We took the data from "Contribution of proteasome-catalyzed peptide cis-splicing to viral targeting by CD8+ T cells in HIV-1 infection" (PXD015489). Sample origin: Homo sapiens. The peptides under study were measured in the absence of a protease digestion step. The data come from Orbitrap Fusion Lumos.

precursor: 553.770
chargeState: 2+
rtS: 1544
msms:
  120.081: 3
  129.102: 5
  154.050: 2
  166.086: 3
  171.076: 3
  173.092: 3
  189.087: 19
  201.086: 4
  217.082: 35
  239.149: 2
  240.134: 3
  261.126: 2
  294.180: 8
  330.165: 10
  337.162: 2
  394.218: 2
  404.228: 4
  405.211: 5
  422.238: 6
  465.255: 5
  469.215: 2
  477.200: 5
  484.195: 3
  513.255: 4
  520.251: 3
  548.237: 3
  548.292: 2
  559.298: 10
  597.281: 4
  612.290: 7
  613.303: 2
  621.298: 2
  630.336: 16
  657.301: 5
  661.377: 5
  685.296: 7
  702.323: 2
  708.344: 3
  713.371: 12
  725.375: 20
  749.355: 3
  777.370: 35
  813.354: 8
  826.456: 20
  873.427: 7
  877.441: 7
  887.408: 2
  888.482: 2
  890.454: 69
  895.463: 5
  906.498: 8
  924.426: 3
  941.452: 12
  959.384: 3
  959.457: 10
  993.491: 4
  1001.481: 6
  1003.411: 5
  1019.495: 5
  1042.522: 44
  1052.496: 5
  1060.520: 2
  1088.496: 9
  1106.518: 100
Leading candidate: SEIM[Oxidation]AHQKF
Estimated probability: 99%
PTMs: oxidation on M4 | Chemical formula: C48H75N13O15S | Calculated mass: 1105.5226 Da | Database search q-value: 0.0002 | Species: Homo sapiens | Observed mass: 1105.525 Da | Residues whose order the peaks leave open: none
Marked peaks:
166.086: y1 +F
294.180: y2 +K
422.238: y3 +Q
559.298: y4 +H
630.336: y5 +A
777.370: y6 +M[Oxidation]
890.454: y7 +I
1019.495: y8 +E
217.082: b2 +SE
330.165: b3 +I
477.200: b4 +M[Oxidation]
548.237: b5 +A
685.296: b6 +H
813.354: b7 +Q
941.452: b8 +K
404.228: y3-H2O
405.211: y3-NH3
613.303: y5-NH3
713.371: y6-CH4SO
826.456: y7-CH4SO
873.427: y7-NH3
1001.481: y8-H2O
621.298: b6-CH4SO
749.355: b7-CH4SO
924.426: b8-NH3
189.087: a2
657.301: a6
261.126: int(IM[Oxidation])
337.162: int(AHQ)
394.218: int(HQK)
465.255: int(AHQK)
484.195: int(M[Oxidation]AHQ)
120.081: immonium F